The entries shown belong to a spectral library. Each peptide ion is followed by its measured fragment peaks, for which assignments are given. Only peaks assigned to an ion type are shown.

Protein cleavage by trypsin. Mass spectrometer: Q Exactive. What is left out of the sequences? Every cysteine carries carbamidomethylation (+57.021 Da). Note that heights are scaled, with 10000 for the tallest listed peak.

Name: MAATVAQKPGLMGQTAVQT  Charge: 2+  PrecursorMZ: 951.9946
[173.093 1724] <internal AT>
[175.091 1623] <a(2)>
[203.085 4293] <b(2)>
[226.120 1600] <internal AAT-18>
[230.114 8422] <y(2)-18>
[231.098 5114] <y(2)-17>
[244.130 1049] <internal AAT>
[248.125 3959] <y(2)>
[254.151 1754] <internal ATV-18>
[257.161 649] <internal QK>
[268.166 1101] <internal PGL>
[272.161 1312] <internal ATV>
[274.122 3589] <b(3)>
[299.171 2127] <internal VAQ>
[328.199 609] <internal AQK>
[329.183 1357] <y(3)-18>
[343.199 1360] <internal AATV>
[357.159 6802] <b(4)-18>
[375.171 3543] <b(4)>
[399.207 1612] <internal PGLM>
[400.220 1449] <y(4)-18>
[446.245 1167] <a(5)>
[456.228 10000] <b(5)-18>
[474.238 2127] <b(5)>
[527.266 2884] <b(6)-18>
[545.277 1939] <b(6)>
[584.284 3795] <internal PGLMGQ>
[673.339 1569] <b(7)>
[734.372 594] <b(15)-18^2>
[801.435 1350] <b(8)>
[955.512 669] <b(10)>
[1068.587 1245] <b(11)>
[1102.561 5263] <y(11)>
[1199.623 1700] <b(12)>
[1230.653 2690] <y(12)>
[1256.656 1599] <b(13)>
[1341.693 1279] <y(13)-17>
[1384.706 613] <b(14)>
[1429.746 3994] <y(14)>
[1528.800 829] <y(15)>
[1655.855 1333] <b(17)>
Probability correct: 99%

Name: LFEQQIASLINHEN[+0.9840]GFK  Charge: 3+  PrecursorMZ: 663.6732
[101.071 1852] <Imm-Q>
[110.071 2185] <Imm-H>
[120.081 10000] <Imm-F>
[129.102 1721] <y(1)-18>
[130.086 1191] <y(1)-17>
[147.112 1534] <y(1)>
[185.127 374] <internal IA>
[201.123 417] <internal SL>
[233.164 4202] <a(2)>
[240.097 2610] <internal EQ-18>
[257.124 378] <internal QQ>
[258.106 590] <internal EQ>
[261.159 1576] <b(2)>
[351.202 1025] <y(3)>
[466.228 476] <y(4)>
[595.271 587] <y(5)>
[732.327 558] <y(6)>
[846.376 822] <y(7)>
[959.462 707] <y(8)>
[1159.569 503] <y(10)>
[1230.610 659] <y(11)>
Probability correct: 99%